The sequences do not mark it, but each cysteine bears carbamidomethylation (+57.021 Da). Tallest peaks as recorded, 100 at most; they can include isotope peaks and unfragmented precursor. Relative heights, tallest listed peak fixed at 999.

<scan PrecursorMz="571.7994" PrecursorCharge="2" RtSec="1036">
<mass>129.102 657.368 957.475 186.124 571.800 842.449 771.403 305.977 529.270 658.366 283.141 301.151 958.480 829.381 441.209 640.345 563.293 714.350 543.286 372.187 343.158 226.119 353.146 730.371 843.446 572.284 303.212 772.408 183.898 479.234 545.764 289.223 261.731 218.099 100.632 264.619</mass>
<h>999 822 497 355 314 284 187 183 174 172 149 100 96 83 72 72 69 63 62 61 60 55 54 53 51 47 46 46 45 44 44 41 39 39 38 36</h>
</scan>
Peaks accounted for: y2 (303.212) | y5 (657.368) | y6 (771.403) | y7 (842.449) | y8 (957.475) | y8++ (479.234) | y9++ (543.286) | b2 (186.124) | b3 (301.151) | b4 (372.187) | y1-H2O (129.102) | y5-NH3 (640.345) | b3-H2O (283.141) | precursor-NH3++ (563.293) | precursor++ (571.800) | int. PQ (226.119) | y5 iso1 (658.366) | y6 iso1 (772.408) | y7 iso1 (843.446) | y8 iso1 (958.480)
Possible identities:
  GKDANPQERK, 99%
Modifications: none
Calculated mass: 1141.5840 Da
Mass error: +0.2 ppm
Matched intensity: 81%
Bonds covered: 6 of 9
Taxon: Homo sapiens
Precursor neutral mass: 1141.584 Da

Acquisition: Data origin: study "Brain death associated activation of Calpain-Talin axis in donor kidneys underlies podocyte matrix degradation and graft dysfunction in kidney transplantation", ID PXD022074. Sample source (organism): Homo sapiens. Conditions of this sample: run type: fraction series; material: kidney cortex biopsy, pooled; fraction: gel slice 09. Proteolysis was carried out with trypsin. The mass spectrometer was Q Exactive HF.